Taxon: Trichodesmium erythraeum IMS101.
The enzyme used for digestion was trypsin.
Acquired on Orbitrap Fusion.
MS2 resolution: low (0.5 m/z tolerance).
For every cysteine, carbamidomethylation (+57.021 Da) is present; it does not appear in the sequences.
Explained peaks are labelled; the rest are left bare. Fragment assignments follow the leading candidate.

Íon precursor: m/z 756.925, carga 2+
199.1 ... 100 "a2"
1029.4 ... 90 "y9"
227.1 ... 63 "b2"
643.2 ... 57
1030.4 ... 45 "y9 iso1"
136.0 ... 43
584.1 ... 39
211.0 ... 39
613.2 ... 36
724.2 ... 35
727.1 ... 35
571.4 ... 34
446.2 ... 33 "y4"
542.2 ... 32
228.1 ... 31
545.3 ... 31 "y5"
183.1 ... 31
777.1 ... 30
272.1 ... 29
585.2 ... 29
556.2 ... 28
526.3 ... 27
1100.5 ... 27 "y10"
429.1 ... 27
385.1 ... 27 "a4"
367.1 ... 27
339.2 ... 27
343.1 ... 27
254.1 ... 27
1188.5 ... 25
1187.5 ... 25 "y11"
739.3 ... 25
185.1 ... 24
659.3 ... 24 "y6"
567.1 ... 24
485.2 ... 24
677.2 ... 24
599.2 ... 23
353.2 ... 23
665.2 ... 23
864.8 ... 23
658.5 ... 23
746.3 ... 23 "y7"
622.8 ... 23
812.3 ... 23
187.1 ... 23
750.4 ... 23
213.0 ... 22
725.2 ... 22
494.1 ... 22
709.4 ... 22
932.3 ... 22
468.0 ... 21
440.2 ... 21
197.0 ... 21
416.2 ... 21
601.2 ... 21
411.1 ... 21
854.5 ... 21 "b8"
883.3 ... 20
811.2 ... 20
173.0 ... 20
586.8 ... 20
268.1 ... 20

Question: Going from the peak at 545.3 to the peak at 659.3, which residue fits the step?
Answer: The peaks are 114.0 apart, matching asparagine (N) with residue mass 114.0.

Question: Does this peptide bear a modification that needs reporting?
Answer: Nope.

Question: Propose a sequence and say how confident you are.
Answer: ILVSAPWSNVVEAK, probability 0.99